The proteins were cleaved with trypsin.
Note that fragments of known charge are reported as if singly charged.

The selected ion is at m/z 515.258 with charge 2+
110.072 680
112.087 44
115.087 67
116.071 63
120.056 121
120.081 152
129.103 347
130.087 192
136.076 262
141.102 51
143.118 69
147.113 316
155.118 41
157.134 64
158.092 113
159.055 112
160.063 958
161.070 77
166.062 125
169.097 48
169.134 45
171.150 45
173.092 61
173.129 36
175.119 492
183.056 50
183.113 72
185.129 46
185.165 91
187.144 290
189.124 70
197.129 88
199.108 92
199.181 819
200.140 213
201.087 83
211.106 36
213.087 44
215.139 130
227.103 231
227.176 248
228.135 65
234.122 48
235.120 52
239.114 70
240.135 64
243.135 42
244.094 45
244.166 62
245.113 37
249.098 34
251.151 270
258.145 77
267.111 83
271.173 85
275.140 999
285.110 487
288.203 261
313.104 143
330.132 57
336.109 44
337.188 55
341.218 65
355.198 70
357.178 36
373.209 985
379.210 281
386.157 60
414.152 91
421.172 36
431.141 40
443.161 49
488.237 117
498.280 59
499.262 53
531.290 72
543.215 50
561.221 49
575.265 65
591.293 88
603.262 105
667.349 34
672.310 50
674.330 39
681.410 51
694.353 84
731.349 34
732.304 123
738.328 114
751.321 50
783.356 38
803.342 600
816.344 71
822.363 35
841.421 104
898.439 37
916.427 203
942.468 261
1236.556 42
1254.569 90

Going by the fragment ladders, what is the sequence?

Since the precursor at m/z 515.258 has charge 2+, its neutral mass is 1028.501 Da.

y ions: C-terminus first, starting mass water plus a proton (19.018):
y1 147.113: +128.095 = K
y3 373.209: +226.096 = a gap that may be E + P (this step gives no order)
y4 488.237: +115.028 = D
y5 603.262: +115.025 = D
y6 732.304: +129.042 = E
y7 803.342: +71.038 = A
y8 916.427: +113.085 = L/I
Subtracting the last y ion from MH+: 113.08 = L/I

Together the steps give LLAEDD(226.096 Da)K, with each open stretch written as its mass. Each L may be isoleucine.

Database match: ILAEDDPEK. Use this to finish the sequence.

226.096 Da is PE, whose residues add up to 226.095.
Peptide mass: 1028.503 Da (calculated).

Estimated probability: 0.99
Peak identities: y(1)-H2O+ (129.103) | y(1)-NH3+ (130.087) | y(1)+ (147.113) | a(2)+ (199.181) | b(2)+ (227.176) | y(2)-H2O+ (258.145) | y(3)-H2O+ (355.198) | y(3)+ (373.209) | int(AEDD) (431.141) | y(4)+ (488.237) | y(5)+ (603.262) | y(6)+ (732.304) | y(7)+ (803.342) | y(8)+ (916.427)